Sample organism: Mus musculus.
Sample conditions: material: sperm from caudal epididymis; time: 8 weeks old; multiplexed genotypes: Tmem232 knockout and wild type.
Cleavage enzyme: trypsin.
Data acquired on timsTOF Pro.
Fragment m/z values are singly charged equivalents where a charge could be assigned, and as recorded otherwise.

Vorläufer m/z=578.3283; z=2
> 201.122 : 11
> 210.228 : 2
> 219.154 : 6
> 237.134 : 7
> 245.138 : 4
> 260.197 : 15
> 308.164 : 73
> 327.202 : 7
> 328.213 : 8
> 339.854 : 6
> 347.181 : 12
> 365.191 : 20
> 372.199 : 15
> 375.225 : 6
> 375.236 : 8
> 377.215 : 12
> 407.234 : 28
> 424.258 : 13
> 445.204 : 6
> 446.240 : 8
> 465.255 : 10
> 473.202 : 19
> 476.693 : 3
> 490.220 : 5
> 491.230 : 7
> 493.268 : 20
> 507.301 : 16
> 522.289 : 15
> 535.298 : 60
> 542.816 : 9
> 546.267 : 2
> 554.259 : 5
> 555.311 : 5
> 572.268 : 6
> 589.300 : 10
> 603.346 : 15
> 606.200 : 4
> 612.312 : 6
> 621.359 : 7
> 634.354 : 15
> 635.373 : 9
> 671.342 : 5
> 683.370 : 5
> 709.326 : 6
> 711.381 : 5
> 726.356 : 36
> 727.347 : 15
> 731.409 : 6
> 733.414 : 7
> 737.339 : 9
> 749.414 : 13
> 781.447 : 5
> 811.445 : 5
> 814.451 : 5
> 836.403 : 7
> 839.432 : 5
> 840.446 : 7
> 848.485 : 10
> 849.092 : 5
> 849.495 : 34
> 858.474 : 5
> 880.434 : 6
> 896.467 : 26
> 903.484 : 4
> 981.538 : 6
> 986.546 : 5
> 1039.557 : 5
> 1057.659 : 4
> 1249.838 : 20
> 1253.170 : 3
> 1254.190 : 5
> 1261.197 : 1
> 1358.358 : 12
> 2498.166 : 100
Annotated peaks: 260.20 (y2), 375.23 (y3), 522.29 (y4), 621.36 (y5), 749.41 (y6), 848.49 (y7), 493.27 (y8++), 542.82 (y9++), 407.23 (b4), 535.30 (b5), 781.45 (b7), 896.47 (b8), 603.35 (y5-H2O), 731.41 (y6-H2O), 507.30 (a5), 327.20 (int(VQV)), 365.19 (int(HVQ))
Proposed peptide: AVHVQVFDLK - high, 99%
Modified residues: none; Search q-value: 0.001; Precursor neutral mass: 1154.642 Da